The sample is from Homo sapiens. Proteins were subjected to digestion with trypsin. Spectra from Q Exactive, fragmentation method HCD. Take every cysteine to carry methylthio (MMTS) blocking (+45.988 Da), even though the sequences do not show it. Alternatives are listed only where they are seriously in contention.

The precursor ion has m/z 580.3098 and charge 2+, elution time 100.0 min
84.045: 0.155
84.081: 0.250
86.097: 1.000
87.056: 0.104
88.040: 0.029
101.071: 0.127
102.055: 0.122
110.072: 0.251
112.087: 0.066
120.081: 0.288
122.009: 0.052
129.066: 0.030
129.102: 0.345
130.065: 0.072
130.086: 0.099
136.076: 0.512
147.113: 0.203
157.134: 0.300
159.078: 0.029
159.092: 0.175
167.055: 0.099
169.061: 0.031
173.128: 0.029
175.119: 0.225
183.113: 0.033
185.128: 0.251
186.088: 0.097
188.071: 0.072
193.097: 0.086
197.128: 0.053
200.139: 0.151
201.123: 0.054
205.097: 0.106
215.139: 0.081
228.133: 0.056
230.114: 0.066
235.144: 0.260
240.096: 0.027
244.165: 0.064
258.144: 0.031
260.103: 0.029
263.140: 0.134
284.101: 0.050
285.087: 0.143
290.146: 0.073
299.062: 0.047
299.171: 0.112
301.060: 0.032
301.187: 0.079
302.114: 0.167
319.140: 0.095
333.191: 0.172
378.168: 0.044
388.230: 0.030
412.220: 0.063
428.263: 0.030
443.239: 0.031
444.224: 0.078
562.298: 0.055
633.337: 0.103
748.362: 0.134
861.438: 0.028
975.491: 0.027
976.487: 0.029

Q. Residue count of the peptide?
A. It has 10 residues.

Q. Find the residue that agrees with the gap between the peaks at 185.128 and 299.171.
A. The gap amounts to 114.043; the matching residue is asparagine (N) at residue mass 114.043.

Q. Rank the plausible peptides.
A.
- LANLDATQWK, probability 99%

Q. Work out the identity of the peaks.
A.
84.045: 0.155 immonium Q-NH3
84.081: 0.250 immonium K-NH3
86.097: 1.000 immonium L/I
87.056: 0.104 immonium N
88.040: 0.029 immonium D
101.071: 0.127 immonium Q
102.055: 0.122 n/a
110.072: 0.251 n/a
112.087: 0.066 n/a
120.081: 0.288 n/a
122.009: 0.052 n/a
129.066: 0.030 n/a
129.102: 0.345 y1-H2O+
130.065: 0.072 n/a
130.086: 0.099 y1-NH3+
136.076: 0.512 n/a
147.113: 0.203 y1+
157.134: 0.300 a2+
159.078: 0.029 n/a
159.092: 0.175 immonium W
167.055: 0.099 n/a
169.061: 0.031 n/a
173.128: 0.029 n/a
175.119: 0.225 n/a
183.113: 0.033 n/a
185.128: 0.251 b2+
186.088: 0.097 n/a
188.071: 0.072 n/a
193.097: 0.086 n/a
197.128: 0.053 n/a
200.139: 0.151 n/a
201.123: 0.054 n/a
205.097: 0.106 n/a
215.139: 0.081 n/a
228.133: 0.056 n/a
230.114: 0.066 n/a
235.144: 0.260 n/a
240.096: 0.027 n/a
244.165: 0.064 n/a
258.144: 0.031 n/a
260.103: 0.029 n/a
263.140: 0.134 n/a
284.101: 0.050 n/a
285.087: 0.143 n/a
290.146: 0.073 n/a
299.062: 0.047 n/a
299.171: 0.112 b3+
301.060: 0.032 n/a
301.187: 0.079 n/a
302.114: 0.167 n/a
319.140: 0.095 n/a
333.191: 0.172 y2+
378.168: 0.044 n/a
388.230: 0.030 n/a
412.220: 0.063 n/a
428.263: 0.030 n/a
443.239: 0.031 y3-H2O+
444.224: 0.078 y3-NH3+
562.298: 0.055 y4+
633.337: 0.103 y5+
748.362: 0.134 y6+
861.438: 0.028 y7+
975.491: 0.027 y8+
976.487: 0.029 y8+ 13C

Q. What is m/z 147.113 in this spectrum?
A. Identity of m/z 147.113: y1+ - the last residue (K), charge 1+.

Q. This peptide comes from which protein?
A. Serine-protein kinase ATM (ATM, Q13315), residues 2630 to 2639.